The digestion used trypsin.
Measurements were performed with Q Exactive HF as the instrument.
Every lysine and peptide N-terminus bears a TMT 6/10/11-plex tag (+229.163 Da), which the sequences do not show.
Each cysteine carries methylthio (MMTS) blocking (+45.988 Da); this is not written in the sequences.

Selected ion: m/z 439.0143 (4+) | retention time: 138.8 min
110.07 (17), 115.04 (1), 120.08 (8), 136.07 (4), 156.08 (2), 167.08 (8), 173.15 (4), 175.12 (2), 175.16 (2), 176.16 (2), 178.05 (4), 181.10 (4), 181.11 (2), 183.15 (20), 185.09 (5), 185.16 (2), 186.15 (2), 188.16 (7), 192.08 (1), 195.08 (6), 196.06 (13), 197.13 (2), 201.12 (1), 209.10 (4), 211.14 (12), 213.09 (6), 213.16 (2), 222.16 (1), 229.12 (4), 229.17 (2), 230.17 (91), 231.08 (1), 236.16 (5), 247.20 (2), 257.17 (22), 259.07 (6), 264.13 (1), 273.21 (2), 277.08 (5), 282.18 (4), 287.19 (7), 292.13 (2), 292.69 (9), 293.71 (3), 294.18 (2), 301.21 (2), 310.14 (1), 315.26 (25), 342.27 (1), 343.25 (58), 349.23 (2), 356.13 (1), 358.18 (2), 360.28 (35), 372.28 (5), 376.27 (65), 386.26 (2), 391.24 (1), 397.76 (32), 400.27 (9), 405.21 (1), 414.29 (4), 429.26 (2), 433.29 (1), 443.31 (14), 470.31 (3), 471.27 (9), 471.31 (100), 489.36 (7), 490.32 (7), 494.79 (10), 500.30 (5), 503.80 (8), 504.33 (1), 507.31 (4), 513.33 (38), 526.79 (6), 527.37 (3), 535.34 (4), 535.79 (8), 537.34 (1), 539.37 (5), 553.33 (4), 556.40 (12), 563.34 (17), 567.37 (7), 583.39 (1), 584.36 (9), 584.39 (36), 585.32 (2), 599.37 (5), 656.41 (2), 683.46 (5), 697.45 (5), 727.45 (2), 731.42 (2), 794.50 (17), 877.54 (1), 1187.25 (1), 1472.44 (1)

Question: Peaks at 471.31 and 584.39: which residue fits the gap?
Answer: The spacing comes out at 113.08. That corresponds to leucine or isoleucine (L/I), residue mass 113.08.

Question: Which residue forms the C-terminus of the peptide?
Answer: Lysine, written K.

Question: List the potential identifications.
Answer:
#1 LQLVEM[Oxidation]PLAHK (confidence 99%)

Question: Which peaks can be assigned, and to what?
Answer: immonium H = 110.07, int AH-CO = 181.11, int PL-CO = 183.15, int LV-CO = 185.16, int VE-CO = 201.12, int AH = 209.10, int PL = 211.14, int LV = 213.16, int VE = 229.12, intact tag = 230.17, y2(2+) = 257.17, int EM[Oxidation]-H2O = 259.07, int EM[Oxidation] = 277.08, int PLA = 282.18, y3(2+) = 292.69, a1 = 315.26, b1 = 343.25, y4(2+) = 349.23, int M[Oxidation]PL = 358.18, y1 = 376.27, y5(2+) = 397.76, a2 = 443.31, y6(2+) = 471.27, b2 = 471.31, y7-CH4SO(2+) = 503.80, y2 = 513.33, y7-H2O(2+) = 526.79, y7(2+) = 535.79, y8-CH4SO(2+) = 553.33, a3 = 556.40, b3-NH3 = 567.37, y3 = 584.36, b3 = 584.39, y8(2+) = 585.32, b4 = 683.46, y4 = 697.45, y5 = 794.50, y6-CH4SO = 877.54

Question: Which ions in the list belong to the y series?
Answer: y1, y2, y3, y4, y5, y6, y7 and y8.

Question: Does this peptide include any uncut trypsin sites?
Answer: No missed cleavages.